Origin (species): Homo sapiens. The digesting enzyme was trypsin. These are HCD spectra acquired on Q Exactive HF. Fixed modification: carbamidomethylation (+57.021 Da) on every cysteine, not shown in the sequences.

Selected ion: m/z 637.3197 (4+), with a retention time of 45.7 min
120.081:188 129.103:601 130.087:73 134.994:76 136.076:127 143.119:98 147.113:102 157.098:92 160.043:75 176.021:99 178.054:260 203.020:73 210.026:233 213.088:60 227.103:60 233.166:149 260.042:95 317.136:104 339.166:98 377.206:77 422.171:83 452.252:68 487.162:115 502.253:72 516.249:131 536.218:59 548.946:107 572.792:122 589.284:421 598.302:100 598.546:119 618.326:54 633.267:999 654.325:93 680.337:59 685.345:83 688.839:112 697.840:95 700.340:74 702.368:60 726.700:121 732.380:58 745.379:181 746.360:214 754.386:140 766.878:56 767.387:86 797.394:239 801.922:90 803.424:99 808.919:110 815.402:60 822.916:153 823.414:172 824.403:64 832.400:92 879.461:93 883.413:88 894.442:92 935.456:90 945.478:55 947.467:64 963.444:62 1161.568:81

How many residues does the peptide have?
21 residues long.

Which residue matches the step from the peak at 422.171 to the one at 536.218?
Taking the difference yields 114.047, in agreement with asparagine (N), residue mass 114.043.

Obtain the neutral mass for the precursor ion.
From (m/z − 1.00728) × 4 we get 2545.250 Da.

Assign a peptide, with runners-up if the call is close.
{"[Carbamyl]-LPDERGPLEHLYSLHIPNCDK": 0.85}

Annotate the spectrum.
633.267 y5, 129.103 a1, 797.394 y20^3, 746.360 y6, 823.414 b14-H2O^2, 136.076 Y immonium, 726.700 y18^3, 487.162 int PNCD, 317.136 y5^2, 147.113 y1, 654.325 b5, 157.098 b1, 883.413 y7, 422.171 y3, 130.087 y1-NH3, 213.088 int PD, 536.218 y4, 680.337 y11^2, 732.380 b12^2, 766.878 b13-H2O^2